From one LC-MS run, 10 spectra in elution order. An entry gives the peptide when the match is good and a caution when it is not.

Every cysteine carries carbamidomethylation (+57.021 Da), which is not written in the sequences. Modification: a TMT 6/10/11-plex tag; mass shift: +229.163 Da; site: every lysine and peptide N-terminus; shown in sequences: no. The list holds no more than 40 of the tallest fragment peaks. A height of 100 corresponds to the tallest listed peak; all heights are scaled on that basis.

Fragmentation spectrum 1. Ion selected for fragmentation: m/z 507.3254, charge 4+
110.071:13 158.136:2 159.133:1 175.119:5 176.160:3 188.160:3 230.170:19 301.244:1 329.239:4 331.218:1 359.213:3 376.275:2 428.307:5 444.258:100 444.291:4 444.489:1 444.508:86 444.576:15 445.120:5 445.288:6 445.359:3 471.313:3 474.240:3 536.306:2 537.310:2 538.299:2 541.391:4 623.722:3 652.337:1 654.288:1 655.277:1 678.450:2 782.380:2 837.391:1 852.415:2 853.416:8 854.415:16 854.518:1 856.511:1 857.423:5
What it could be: {"VVIHHKGGKAHR": 0.90}
Molecular formula: C83[13C]12H159N26[15N]3O19
Peak labels: 110.07 -> immonium H; 175.12 -> y(1); 230.17 -> whole tag; 301.24 -> a(1); 329.24 -> b(1); 428.31 -> b(2); 541.39 -> b(3); 678.45 -> b(4); 854.52 -> y(6)

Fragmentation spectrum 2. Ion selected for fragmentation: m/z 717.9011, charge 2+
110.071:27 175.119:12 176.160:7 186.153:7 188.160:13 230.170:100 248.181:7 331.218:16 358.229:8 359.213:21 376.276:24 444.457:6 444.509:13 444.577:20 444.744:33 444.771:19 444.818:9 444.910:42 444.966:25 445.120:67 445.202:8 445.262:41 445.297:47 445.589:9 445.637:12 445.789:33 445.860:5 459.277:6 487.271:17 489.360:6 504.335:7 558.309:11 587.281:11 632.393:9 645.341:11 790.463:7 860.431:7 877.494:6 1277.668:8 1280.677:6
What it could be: {"EQASASGAQK": 0.99}
Molecular formula: C54[13C]8H105N15[15N]2O21
Peak labels: 230.17 -> whole tag; 331.22 -> a(1); 359.21 -> b(1); 376.28 -> y(1); 459.28 -> a(2); 487.27 -> b(2); 504.34 -> y(2); 558.31 -> b(3); 632.39 -> y(4); 645.34 -> b(4); 790.46 -> y(6); 860.43 -> b(7); 877.49 -> y(7)

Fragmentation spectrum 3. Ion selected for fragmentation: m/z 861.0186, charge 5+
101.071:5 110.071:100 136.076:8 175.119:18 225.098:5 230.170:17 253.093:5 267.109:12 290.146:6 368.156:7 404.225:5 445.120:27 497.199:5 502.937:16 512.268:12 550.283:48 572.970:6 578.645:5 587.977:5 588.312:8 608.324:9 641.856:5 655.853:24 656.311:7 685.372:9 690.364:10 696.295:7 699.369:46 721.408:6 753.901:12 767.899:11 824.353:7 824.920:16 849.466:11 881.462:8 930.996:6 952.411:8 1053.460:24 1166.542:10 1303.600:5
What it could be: {"YKQESSESHNIVITEHEVAQDDHLTQQYNEDR": 0.90}
Molecular formula: C177[13C]8H284N50[15N]2O66
Peak labels: 101.07 -> immonium Q; 110.07 -> immonium H; 136.08 -> immonium Y; 175.12 -> y(1); 225.10 -> internal-SH; 230.17 -> whole tag; 253.09 -> internal-DH; 267.11 -> internal-EH; 290.15 -> y(2); 368.16 -> internal-TEH; 497.20 -> internal-TEHE; 512.27 -> b(9)+++; 550.28 -> b(10)+++; 587.98 -> b(11)+++; 588.31 -> b(11)+++ 13C; 655.85 -> b(7)++; 690.36 -> b(8)-H2O++; 696.30 -> y(5); 699.37 -> b(8)++; 767.90 -> b(9)++; 824.35 -> y(6); 824.92 -> b(10)++; 881.46 -> b(11)++; 931.00 -> b(12)++; 952.41 -> y(7); 1053.46 -> y(8); 1166.54 -> y(9); 1303.60 -> y(10)

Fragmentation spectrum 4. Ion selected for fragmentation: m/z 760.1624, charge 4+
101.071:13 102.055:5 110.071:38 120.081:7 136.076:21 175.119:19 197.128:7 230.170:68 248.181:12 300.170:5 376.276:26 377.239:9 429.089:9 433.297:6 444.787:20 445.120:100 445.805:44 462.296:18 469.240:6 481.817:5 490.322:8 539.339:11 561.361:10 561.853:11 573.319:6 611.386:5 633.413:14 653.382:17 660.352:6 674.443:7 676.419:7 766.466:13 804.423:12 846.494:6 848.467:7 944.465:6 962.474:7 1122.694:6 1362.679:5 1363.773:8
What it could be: {"TQGGSQSSYVLQTEELVVNKQQR": 0.60}
Peak labels: 101.07 -> immonium Q; 102.06 -> immonium E; 136.08 -> immonium Y; 175.12 -> y(1); 230.17 -> whole tag; 573.32 -> b(4); 660.35 -> b(5); 944.47 -> b(8)-H2O; 962.47 -> b(8)

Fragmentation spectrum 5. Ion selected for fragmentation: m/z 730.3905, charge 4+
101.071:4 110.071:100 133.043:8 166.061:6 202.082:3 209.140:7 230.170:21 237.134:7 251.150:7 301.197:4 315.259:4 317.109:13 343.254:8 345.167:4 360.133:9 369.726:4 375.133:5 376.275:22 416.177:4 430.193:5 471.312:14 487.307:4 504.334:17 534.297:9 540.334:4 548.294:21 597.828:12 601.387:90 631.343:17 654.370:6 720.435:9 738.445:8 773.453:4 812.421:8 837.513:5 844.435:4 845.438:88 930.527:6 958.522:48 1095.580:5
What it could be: {"LQCVDLHVISNDVCAQVHPQK": 0.99}
Molecular formula: C120[13C]8H210N34[15N]2O37S2
Peak labels: 101.07 -> immonium Q; 110.07 -> immonium H; 133.04 -> immonium C(cam); 202.08 -> internal-SN; 209.14 -> internal-HV-CO; 230.17 -> whole tag; 237.13 -> internal-HV; 251.15 -> internal-LH; 301.20 -> y(3)++; 315.26 -> a(1); 317.11 -> internal-SND; 343.25 -> b(1); 360.13 -> internal-CAQ; 369.73 -> y(4)++; 375.13 -> internal-CVD; 376.28 -> y(1); 416.18 -> internal-SNDV; 430.19 -> internal-ISND; 471.31 -> b(2); 487.31 -> y(2)-NH3; 504.33 -> y(2); 548.29 -> b(7)++; 597.83 -> b(8)++; 601.39 -> y(3); 631.34 -> b(3); 654.37 -> b(9)++; 720.44 -> y(4)-H2O; 738.45 -> y(4); 812.42 -> b(12)++; 837.51 -> y(5); 845.44 -> b(5); 930.53 -> a(6); 958.52 -> b(6); 1095.58 -> b(7)

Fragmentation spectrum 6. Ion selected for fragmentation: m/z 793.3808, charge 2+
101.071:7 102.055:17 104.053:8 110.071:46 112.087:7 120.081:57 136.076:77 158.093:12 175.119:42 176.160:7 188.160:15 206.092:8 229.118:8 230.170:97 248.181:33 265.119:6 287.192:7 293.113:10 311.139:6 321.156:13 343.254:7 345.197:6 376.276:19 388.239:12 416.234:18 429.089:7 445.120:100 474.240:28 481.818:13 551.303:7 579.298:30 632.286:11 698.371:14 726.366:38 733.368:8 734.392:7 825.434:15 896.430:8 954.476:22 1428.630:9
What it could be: {"GEYFVEMYYR": 0.99}
Molecular formula: C72[13C]4H105N14[15N]O20S
Peak labels: 102.06 -> immonium E; 104.05 -> immonium M; 112.09 -> immonium R-NH3; 120.08 -> immonium F; 136.08 -> immonium Y; 158.09 -> y(1)-NH3; 175.12 -> y(1); 229.12 -> internal-VE; 230.17 -> whole tag; 265.12 -> internal-EY-CO; 287.19 -> b(1); 293.11 -> internal-EY; 311.14 -> internal-YF; 321.16 -> y(2)-NH3; 388.24 -> a(2); 416.23 -> b(2); 551.30 -> a(3); 579.30 -> b(3); 632.29 -> y(4); 698.37 -> a(4); 726.37 -> b(4); 825.43 -> b(5); 954.48 -> b(6)

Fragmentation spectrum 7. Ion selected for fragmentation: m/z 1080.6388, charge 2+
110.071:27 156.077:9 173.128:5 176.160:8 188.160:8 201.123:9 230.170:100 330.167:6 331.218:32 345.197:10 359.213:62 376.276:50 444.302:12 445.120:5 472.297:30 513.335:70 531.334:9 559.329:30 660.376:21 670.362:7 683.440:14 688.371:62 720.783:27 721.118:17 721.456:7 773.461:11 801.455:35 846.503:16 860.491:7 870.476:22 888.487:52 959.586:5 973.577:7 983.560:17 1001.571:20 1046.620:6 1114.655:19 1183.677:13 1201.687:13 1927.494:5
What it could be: {"ELSELSLLSLYGIHK": 0.99}
Molecular formula: C94[13C]8H168N20[15N]2O28
Peak labels: 110.07 -> immonium H; 173.13 -> internal-LS-CO; 201.12 -> internal-LS; 230.17 -> whole tag; 330.17 -> internal-LSE; 331.22 -> a(1); 359.21 -> b(1); 376.28 -> y(1); 444.30 -> a(2); 472.30 -> b(2); 513.34 -> y(2); 531.33 -> a(3); 559.33 -> b(3); 660.38 -> a(4); 670.36 -> b(4)-H2O; 683.44 -> y(4); 688.37 -> b(4); 773.46 -> a(5); 801.46 -> b(5); 846.50 -> y(5); 860.49 -> a(6); 870.48 -> b(6)-H2O; 888.49 -> b(6); 959.59 -> y(6); 973.58 -> a(7); 983.56 -> b(7)-H2O; 1001.57 -> b(7); 1046.62 -> y(7); 1114.66 -> b(8); 1183.68 -> b(9)-H2O; 1201.69 -> b(9)

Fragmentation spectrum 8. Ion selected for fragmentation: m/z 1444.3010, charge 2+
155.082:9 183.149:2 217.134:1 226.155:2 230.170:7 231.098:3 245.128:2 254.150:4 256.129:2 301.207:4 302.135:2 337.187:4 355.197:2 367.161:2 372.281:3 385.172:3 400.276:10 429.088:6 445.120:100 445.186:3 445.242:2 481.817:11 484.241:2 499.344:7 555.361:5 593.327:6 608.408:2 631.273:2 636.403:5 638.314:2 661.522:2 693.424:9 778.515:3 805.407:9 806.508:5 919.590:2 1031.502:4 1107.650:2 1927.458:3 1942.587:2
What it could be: {"AVVHGILMGVPVPFPIPEPDGCK": 0.99}
Molecular formula: C128[13C]8H217N29[15N]2O33S2
Peak labels: 230.17 -> whole tag; 254.15 -> internal-GVP; 301.21 -> b(1); 372.28 -> a(2); 400.28 -> b(2); 499.34 -> b(3); 593.33 -> y(3); 608.41 -> a(4); 636.40 -> b(4); 693.42 -> b(5); 778.52 -> a(6); 805.41 -> y(5); 806.51 -> b(6); 919.59 -> b(7); 1031.50 -> y(7); 1107.65 -> b(9)

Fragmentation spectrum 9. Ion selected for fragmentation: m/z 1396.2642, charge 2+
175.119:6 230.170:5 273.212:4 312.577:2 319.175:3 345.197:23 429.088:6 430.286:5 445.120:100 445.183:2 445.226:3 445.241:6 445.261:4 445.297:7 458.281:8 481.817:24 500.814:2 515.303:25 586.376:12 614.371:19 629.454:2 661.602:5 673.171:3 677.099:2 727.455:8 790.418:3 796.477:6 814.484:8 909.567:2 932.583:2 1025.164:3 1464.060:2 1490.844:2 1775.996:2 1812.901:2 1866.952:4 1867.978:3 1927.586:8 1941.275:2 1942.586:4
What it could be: {"DIGVISLPYTSNGLQITPFGQSVR": 0.90}
Molecular formula: C123[13C]4H204N31[15N]O38
Peak labels: 175.12 -> y(1); 230.17 -> whole tag; 345.20 -> b(1); 430.29 -> a(2); 458.28 -> b(2); 515.30 -> b(3); 586.38 -> a(4); 614.37 -> b(4); 727.46 -> b(5); 790.42 -> y(7); 796.48 -> b(6)-H2O; 814.48 -> b(6); 909.57 -> b(7)-H2O

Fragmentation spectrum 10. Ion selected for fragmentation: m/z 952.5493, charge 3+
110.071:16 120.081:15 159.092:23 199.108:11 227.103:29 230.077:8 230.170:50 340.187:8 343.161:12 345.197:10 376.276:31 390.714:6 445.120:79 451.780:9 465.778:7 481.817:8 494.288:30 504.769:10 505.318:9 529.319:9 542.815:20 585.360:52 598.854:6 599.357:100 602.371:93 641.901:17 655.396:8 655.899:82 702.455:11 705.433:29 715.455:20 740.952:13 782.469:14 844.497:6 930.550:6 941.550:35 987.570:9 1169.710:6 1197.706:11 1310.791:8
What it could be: {"DKPMGPLLVATFWPELPEK": 0.99}
Molecular formula: C127[13C]12H218N25[15N]3O33S
Peak labels: 120.08 -> immonium F; 159.09 -> immonium W; 199.11 -> internal-PE-CO; 227.10 -> internal-PE; 230.17 -> whole tag; 340.19 -> internal-PEL; 345.20 -> b(1); 376.28 -> y(1); 465.78 -> b(4)++; 494.29 -> b(5)++; 505.32 -> y(2); 542.82 -> b(6)++; 599.36 -> b(7)++; 602.37 -> y(3); 655.90 -> b(8)++; 702.46 -> b(2); 705.43 -> b(9)++; 715.46 -> y(4); 740.95 -> b(10)++; 844.50 -> y(5); 930.55 -> b(4); 941.55 -> y(6); 987.57 -> b(5); 1169.71 -> a(7); 1197.71 -> b(7); 1310.79 -> b(8)

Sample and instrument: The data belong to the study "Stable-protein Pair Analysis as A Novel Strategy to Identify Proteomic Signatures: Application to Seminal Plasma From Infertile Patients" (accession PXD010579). Sample: Homo sapiens. Cell-free seminal plasma; reduction with TCEP, alkylation with IAA, acetone precipitation, trypsin digestion; TMT 10-plex labelling, C18 clean-up; nano-LC C18 320 min gradient on LTQ-Orbitrap Velos, positive mode, top-50 HCD MS2. Recorded for this sample: material: seminal plasma. Protease for the digest: trypsin. Recorded with HCD fragmentation (instrument: LTQ Orbitrap Velos).